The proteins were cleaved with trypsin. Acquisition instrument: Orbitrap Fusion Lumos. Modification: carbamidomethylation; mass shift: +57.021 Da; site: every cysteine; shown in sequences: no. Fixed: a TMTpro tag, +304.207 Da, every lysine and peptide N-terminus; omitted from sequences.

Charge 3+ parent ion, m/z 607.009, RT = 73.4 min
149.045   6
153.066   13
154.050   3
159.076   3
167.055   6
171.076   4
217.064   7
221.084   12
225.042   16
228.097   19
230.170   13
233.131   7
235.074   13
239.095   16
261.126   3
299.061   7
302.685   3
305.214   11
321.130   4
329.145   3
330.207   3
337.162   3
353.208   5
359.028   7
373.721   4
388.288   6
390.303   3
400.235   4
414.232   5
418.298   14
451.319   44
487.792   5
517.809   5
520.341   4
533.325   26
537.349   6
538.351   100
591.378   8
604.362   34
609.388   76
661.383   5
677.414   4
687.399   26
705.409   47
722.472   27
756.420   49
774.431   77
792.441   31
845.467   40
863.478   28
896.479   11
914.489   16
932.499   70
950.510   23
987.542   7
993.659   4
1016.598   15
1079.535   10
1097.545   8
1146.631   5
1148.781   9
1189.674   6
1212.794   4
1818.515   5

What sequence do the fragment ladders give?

Since the precursor at m/z 607.009 has charge 3+, its neutral mass is 1818.005 Da.

y series, read from the C-terminus, starting from water plus a proton (19.018):
y1 451.319: +432.301 = K(+304.21)
y2 538.351: +87.032 = S
y3 609.388: +71.037 = A
y4 722.472: +113.084 = L/I
Subtracting the last y ion from MH+: 1096.54 = an unread stretch

The b-ion series, read from the N-terminus, with a start of 1.007 (one proton):
b1 418.298: +417.291 = L/I with the terminal +304.21
b2 533.325: +115.027 = D
b3 604.362: +71.037 = A
b4 705.409: +101.047 = T
b5 792.441: +87.032 = S
b6 863.478: +71.037 = A
b7 950.510: +87.032 = S
b8 1097.545: +147.035 = M(+15.99)

Matched peptide: IDATSASM[Oxidation]LASK. Calculated mass: 1818.005 Da. Note that the steps do not separate L from I.

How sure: 0.99
Explained peaks:
internal SA: 159.076
internal SM[Oxidation]-H2O: 217.064
internal M[Oxidation]L-CO: 233.131
internal SM[Oxidation]: 235.074
internal M[Oxidation]L: 261.126
tag ion: 305.214
a1: 390.303
b1: 418.298
y1: 451.319
y2-H2O: 520.341
b2: 533.325
y2: 538.351
y3-H2O: 591.378
b3: 604.362
y3: 609.388
a4: 677.414
b4-H2O: 687.399
b4: 705.409
y4: 722.472
b5-H2O: 774.431
b5: 792.441
b6-H2O: 845.467
b6: 863.478
b7-H2O: 932.499
b7: 950.510
b8-H2O: 1079.535
b8: 1097.545
b9-CH4SO: 1146.631